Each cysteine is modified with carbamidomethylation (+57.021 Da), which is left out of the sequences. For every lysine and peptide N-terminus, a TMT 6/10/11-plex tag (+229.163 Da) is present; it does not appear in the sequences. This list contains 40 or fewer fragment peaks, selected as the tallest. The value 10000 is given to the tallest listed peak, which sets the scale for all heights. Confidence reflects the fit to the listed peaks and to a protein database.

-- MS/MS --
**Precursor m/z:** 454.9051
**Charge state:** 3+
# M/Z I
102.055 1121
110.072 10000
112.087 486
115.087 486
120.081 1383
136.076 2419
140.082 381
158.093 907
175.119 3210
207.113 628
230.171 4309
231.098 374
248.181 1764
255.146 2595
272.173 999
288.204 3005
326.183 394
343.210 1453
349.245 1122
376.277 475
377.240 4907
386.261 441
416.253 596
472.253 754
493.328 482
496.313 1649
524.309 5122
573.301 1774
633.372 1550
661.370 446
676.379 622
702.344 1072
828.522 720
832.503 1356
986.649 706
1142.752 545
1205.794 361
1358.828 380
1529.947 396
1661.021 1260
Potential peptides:
  FFHETEAPR [99%]
Modifications: only the fixed ones
Chemical formula: C60[13C]4H92N15[15N]O17
Explained intensity: 73%
Source protein: NADH dehydrogenase [ubiquinone] 1 alpha subcomplex subunit 6 (NDUFA6, P56556)
Position in protein: 106-114
Protein's organism: Homo sapiens
Measured neutral mass: 1361.693 Da
Residues the ladder does not order: none
Peak labels:
y1 175.119
y2 272.173
y3 343.210
y4 472.253
y5 573.301
y6 702.344
b1 377.240
b2 524.309
b3 661.370
y1-NH3 158.093
y2-NH3 255.146
y3-NH3 326.183
a1 349.245
a2 496.313
a3 633.372
internal ET 231.098
imm. E 102.055
imm. H 110.072
imm. R-NH3 112.087
imm. F 120.081
cleaved tag 230.171

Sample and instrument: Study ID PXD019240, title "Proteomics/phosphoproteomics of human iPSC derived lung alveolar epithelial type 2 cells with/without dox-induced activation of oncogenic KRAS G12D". The sample was sourced from Homo sapiens. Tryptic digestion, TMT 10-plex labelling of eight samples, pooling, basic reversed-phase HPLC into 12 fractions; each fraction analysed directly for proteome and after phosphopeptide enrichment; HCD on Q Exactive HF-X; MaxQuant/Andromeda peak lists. Sample details: strain: iPSC line with NKX2-1 GFP and SFTPC tdTomato reporters; material: iPSC-derived alveolar epithelial type 2 cells; genotype: doxycycline-inducible KRAS G12D in AAVS1; extract: whole proteome; tmt mix: doxycycline vs vehicle. Cleavage enzyme: trypsin. Recorded on Q Exactive HF-X. Fragments with a clear isotope pattern were recalculated as singly charged ions.